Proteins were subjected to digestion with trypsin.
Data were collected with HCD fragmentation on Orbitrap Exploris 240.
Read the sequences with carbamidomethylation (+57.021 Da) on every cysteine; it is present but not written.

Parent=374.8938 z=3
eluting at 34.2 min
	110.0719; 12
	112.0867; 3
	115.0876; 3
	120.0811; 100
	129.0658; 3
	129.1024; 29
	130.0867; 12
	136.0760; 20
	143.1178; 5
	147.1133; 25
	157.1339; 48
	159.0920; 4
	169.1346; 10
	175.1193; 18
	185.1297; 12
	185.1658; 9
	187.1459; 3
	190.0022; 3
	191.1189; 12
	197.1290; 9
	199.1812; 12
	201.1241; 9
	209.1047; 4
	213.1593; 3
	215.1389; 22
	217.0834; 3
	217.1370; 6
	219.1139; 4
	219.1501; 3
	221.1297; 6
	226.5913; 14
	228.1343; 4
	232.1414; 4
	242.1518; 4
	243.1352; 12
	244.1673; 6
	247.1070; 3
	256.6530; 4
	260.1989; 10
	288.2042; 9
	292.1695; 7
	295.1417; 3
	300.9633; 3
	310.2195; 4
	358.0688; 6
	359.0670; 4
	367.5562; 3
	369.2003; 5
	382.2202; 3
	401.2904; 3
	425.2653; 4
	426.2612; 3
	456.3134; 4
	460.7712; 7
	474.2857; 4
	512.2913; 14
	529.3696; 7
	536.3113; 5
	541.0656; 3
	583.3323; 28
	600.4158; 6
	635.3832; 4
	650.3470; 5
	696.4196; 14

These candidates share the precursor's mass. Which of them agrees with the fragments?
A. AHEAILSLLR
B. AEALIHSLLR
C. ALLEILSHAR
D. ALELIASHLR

D: ALELIASHLR.

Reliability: 0.99
Labelled peaks: {"a2+": 157.13, "y5+": 583.33, "y1+": 175.12, "y6+": 696.42, "y4+": 512.29, "immonium H": 110.07, "b2+": 185.13, "y2+": 288.20, "y5++": 292.17, "y8-H2O++": 460.77, "y4++": 256.65, "y3+": 425.27, "immonium R-NH3": 112.09}